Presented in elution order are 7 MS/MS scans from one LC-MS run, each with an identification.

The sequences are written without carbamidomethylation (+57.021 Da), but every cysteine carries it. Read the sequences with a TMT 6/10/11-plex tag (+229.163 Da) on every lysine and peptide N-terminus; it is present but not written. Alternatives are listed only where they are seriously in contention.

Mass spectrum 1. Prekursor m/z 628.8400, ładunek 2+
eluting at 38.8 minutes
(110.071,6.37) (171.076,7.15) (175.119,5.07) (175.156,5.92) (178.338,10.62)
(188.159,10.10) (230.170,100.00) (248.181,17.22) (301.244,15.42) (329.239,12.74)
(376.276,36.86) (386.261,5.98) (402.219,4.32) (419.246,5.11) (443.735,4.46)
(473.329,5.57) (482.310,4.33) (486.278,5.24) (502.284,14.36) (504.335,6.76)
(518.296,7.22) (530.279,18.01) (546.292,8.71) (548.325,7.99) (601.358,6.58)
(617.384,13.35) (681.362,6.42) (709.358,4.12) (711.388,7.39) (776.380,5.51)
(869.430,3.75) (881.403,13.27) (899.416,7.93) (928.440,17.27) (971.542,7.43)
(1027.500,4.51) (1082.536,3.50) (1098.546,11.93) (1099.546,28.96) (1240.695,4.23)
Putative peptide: VGCYGDK - 0.99
Elemental formula: C49[13C]8H91N11[15N]2O16S; Bond coverage: 5 of 6; Organism: Homo sapiens; Residues whose order the peaks leave open: G5-D6
What each peak is:
- y1, 376.276
- y3, 548.325
- y4, 711.388
- y6, 928.440
- b1, 329.239
- b2, 386.261
- b3, 546.292
- b4, 709.358
- b6, 881.403
- a1, 301.244
- a3, 518.296
- a4, 681.362
- whole tag, 230.170

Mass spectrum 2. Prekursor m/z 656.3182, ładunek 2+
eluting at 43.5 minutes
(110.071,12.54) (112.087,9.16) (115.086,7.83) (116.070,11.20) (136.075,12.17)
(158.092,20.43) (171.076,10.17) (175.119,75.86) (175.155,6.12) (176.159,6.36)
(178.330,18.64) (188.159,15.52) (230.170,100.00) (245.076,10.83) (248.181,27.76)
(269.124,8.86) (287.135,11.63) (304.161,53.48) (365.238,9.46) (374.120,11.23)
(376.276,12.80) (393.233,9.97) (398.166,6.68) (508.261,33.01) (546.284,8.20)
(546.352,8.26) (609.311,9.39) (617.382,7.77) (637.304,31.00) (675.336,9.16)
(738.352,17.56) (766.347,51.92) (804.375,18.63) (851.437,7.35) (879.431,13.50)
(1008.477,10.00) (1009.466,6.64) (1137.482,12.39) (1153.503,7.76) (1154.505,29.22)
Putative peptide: YDEELEER - 0.99
Elemental formula: C53[13C]4H87N12[15N]O22; Bond coverage: 7 of 7; Organism: Homo sapiens; Residues whose order the peaks leave open: none
What each peak is:
- y1, 175.119
- y2, 304.161
- y4, 546.284
- y5, 675.336
- y6, 804.375
- b1, 393.233
- b2, 508.261
- b3, 637.304
- b4, 766.347
- b5, 879.431
- b6, 1008.477
- y1-NH3, 158.092
- y2-NH3, 287.135
- a1, 365.238
- a3, 609.311
- a4, 738.352
- a5, 851.437
- internal DE, 245.076
- internal DEE, 374.120
- imm R-NH3, 112.087
- imm Y, 136.075
- whole tag, 230.170

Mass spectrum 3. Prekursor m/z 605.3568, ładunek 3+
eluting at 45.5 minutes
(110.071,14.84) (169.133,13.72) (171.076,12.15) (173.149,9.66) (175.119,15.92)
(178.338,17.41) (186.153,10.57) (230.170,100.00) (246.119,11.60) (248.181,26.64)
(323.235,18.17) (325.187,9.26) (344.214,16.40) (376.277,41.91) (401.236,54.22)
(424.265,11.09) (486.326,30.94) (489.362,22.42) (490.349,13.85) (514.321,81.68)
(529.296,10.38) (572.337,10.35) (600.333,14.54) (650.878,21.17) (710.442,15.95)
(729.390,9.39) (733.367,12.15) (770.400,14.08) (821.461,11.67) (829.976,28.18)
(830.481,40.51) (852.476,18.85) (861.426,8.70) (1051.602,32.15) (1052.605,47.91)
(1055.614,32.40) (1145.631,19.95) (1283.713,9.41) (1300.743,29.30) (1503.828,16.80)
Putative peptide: NGLPVQESDRLK - 0.99
Elemental formula: C73[13C]8H138N20[15N]2O24; Bond coverage: 8 of 11; Organism: Homo sapiens; Residues whose order the peaks leave open: P4-V5, Q6-E7, S8-D9
What each peak is:
- y1, 376.277
- y2, 489.362
- y3++, 323.235
- y5++, 424.265
- y9, 1300.743
- y9++, 650.878
- b1, 344.214
- b2, 401.236
- b3, 514.321
- b5, 710.442
- y9-NH3, 1283.713
- a3, 486.326
- internal PVQ, 325.187
- whole tag, 230.170

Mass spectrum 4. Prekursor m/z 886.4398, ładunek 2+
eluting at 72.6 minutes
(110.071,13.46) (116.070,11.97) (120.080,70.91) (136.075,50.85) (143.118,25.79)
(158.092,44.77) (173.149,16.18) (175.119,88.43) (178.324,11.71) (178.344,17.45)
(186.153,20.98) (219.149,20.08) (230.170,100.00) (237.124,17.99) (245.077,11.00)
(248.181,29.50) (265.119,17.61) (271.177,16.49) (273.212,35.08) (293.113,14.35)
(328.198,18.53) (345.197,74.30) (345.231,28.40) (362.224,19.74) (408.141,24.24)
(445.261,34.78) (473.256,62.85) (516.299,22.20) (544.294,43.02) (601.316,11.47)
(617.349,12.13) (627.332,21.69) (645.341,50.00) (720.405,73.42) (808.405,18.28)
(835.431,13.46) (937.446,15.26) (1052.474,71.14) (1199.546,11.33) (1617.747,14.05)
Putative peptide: DQATYEDFVEGLR - 0.99
Elemental formula: C75[13C]4H119N18[15N]O27; Bond coverage: 9 of 12; Organism: Homo sapiens; Residues whose order the peaks leave open: V9-L12
What each peak is:
- y1, 175.119
- y6, 720.405
- y7, 835.431
- b1, 345.197
- b2, 473.256
- b3, 544.294
- b4, 645.341
- b5, 808.405
- b6, 937.446
- b7, 1052.474
- b8, 1199.546
- y1-NH3, 158.092
- y2-NH3, 271.177
- y3-NH3, 328.198
- b4-H2O, 627.332
- a2, 445.261
- a3, 516.299
- a4, 617.349
- internal TY-CO, 237.124
- internal ED, 245.077
- internal TY, 265.119
- internal YE, 293.113
- internal YED, 408.141
- imm F, 120.080
- imm Y, 136.075
- whole tag, 230.170

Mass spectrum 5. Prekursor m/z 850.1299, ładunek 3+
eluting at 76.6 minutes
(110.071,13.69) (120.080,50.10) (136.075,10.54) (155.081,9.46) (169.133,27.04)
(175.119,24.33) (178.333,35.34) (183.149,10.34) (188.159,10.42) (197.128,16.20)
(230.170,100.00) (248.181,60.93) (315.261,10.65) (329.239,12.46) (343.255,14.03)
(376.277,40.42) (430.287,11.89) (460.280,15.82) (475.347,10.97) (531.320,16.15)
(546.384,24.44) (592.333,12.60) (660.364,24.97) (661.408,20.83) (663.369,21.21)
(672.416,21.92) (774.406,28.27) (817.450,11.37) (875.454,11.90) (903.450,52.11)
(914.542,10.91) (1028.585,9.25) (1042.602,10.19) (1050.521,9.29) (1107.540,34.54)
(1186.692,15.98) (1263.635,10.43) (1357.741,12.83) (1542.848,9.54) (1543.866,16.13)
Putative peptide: VMAENEFGVGVPVETVDAVK - 0.99
Elemental formula: C108[13C]8H188N24[15N]2O35S; Bond coverage: 14 of 19; Organism: Homo sapiens; Residues whose order the peaks leave open: V9-G10, P12-V16
What each peak is:
- y1, 376.277
- y2, 475.347
- y3, 546.384
- y4, 661.408
- y9, 1186.692
- b1, 329.239
- b2, 460.280
- b3, 531.320
- b4, 660.364
- b5, 774.406
- b6, 903.450
- b7, 1050.521
- b8, 1107.540
- b10, 1263.635
- a6, 875.454
- internal VP-CO, 169.133
- internal VP, 197.128
- imm F, 120.080
- whole tag, 230.170
Likely interfering peptide: LSLEIEQLELQR, 2+, precursor 850.49. Ions: y1 175.119, b2 430.287, b4 672.416, b6 914.542, y8 1028.585, b7 1042.602, y11 1357.741

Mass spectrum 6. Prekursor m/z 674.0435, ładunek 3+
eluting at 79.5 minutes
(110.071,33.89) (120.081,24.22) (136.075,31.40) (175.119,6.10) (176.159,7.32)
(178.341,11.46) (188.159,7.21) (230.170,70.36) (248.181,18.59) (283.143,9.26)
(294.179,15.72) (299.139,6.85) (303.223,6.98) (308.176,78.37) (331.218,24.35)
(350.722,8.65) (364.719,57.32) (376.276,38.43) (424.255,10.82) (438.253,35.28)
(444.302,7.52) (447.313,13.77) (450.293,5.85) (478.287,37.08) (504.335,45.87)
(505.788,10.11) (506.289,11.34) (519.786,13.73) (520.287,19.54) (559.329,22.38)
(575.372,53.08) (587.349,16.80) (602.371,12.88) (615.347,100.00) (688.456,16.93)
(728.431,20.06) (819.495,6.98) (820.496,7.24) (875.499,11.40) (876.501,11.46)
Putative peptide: TFHIFYYMIAGAK - 0.99
Elemental formula: C93[13C]8H148N18[15N]2O21S; Bond coverage: 12 of 12; Organism: Homo sapiens; Residues whose order the peaks leave open: none
What each peak is:
- y1, 376.276
- y2, 447.313
- y3, 504.335
- y4, 575.372
- y5, 688.456
- y6, 819.495
- b1, 331.218
- b2, 478.287
- b3, 615.347
- b3++, 308.176
- b4, 728.431
- b4++, 364.719
- b5, 875.499
- b5++, 438.253
- b6++, 519.786
- a1, 303.223
- a2, 450.293
- a3, 587.349
- imm H, 110.071
- imm F, 120.081
- imm Y, 136.075
- whole tag, 230.170
- y6 13C, 820.496
- b5 13C, 876.501

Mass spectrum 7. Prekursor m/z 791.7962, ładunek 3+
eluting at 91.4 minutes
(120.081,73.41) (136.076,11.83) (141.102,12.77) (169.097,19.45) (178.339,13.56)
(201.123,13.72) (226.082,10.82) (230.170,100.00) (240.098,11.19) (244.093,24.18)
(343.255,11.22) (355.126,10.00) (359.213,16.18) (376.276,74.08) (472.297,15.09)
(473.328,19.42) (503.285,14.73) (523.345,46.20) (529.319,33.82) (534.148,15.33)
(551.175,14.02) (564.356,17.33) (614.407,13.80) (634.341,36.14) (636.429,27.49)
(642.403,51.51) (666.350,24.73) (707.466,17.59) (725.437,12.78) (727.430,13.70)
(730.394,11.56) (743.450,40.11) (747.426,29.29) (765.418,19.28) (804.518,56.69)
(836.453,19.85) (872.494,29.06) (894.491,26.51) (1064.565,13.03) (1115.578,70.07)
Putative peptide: ELGLTEQDIIDLPALFK - 0.99
Elemental formula: C104[13C]8H183N21[15N]2O32; Bond coverage: 12 of 16; Organism: Homo sapiens; Residues whose order the peaks leave open: Q7-D8, I9-L12
What each peak is:
- y1, 376.276
- y2, 523.345
- y3, 636.429
- y4, 707.466
- y5, 804.518
- b1, 359.213
- b2, 472.297
- b3, 529.319
- b4, 642.403
- b5, 743.450
- b6, 872.494
- b8, 1115.578
- y8-H2O++, 564.356
- b5-H2O, 725.437
- a4, 614.407
- internal PA-CO, 141.102
- internal PA, 169.097
- internal QD, 244.093
- imm F, 120.081
- whole tag, 230.170

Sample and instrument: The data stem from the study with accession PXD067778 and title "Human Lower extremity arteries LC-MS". The biological material was derived from Homo sapiens. The study screens proteins in lower extremity arteries from patients with type 2 diabetes and from non-diabetic controls to find therapeutic targets for diabetic vascular complications. Three diabetic and three control artery samples, obtained at amputation, were labelled with a 6-plex TMT and measured together in repeated injections. Sample details: material: lower extremity artery. The enzyme used for digestion was trypsin. Instrument = TripleTOF 5600; fragmentation = HCD.